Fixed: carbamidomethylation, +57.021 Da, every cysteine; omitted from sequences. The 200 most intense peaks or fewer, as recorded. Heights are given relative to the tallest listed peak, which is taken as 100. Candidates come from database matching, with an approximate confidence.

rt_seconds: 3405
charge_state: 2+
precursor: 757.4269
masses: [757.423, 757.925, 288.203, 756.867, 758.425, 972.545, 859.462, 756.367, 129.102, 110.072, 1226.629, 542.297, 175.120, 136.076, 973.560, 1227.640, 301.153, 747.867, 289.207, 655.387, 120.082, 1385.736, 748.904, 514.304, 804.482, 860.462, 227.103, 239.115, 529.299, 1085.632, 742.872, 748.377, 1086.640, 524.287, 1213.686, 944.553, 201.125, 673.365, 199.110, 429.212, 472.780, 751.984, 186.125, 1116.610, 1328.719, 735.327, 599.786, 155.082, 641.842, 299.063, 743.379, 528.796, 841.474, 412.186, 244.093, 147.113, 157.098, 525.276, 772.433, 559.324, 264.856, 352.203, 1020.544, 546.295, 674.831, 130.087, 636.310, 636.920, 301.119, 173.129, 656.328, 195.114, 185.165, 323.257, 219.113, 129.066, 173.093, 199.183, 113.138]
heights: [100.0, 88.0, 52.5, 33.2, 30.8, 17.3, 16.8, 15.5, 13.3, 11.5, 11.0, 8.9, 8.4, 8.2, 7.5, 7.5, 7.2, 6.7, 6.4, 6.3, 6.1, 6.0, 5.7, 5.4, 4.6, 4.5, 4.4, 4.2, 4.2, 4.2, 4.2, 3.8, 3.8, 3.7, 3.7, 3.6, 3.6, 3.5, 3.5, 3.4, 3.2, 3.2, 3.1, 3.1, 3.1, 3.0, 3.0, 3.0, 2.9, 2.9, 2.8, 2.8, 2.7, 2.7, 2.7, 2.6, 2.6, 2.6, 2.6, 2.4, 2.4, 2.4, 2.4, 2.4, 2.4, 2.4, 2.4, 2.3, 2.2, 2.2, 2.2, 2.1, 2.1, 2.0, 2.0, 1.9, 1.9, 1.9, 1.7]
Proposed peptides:
#1 KGDQILSVNGVDLR [firm]
Formula: C64H112N20O22
Calculated monoisotopic mass: 1512.8260 Da
Precursor error: +8.7 ppm
Matched intensity: 70%
Cleavages seen: 11 of 13
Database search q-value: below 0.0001
Protein: Disks large homolog 4 (Dlg4, Q62108)
Location: 355-368
Measured neutral mass: 1512.839 Da
Order taken from the database: G10-D12
Peak assignments: [(129.102, "int GV-CO"), (157.098, "int GV"), (173.129, "int LS-CO"), (175.120, "y1"), (186.125, "b2"), (201.125, "int LS"), (244.093, "int DQ"), (288.203, "y2"), (289.207, "y2 13C"), (301.153, "b3"), (412.186, "b4-NH3"), (429.212, "b4"), (514.304, "a5"), (524.287, "b5-H2O"), (525.276, "b5-NH3"), (542.297, "b5"), (559.324, "y5"), (655.387, "b6"), (656.328, "y6-NH3"), (673.365, "y6"), (748.904, "parent-NH3(2+)"), (757.423, "parent(2+)"), (757.925, "parent(2+) 13C"), (758.425, "parent(2+) 13C2"), (772.433, "y7"), (841.474, "b8"), (859.462, "y8"), (860.462, "y8 13C"), (972.545, "y9"), (1085.632, "y10"), (1086.640, "y10 13C"), (1213.686, "y11"), (1226.629, "b12"), (1227.640, "b12 13C"), (1328.719, "y12"), (1385.736, "y13")]

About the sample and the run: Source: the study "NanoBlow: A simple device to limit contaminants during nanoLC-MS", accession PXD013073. Origin (species): Mus musculus. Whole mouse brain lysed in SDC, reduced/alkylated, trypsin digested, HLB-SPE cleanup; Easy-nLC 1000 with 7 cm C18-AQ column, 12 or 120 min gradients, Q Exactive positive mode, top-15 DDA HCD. Sample conditions: material: brain tryptic digest; dose: 100 ng peptide injected. Protein cleavage by trypsin. Instrument: Q Exactive, HCD.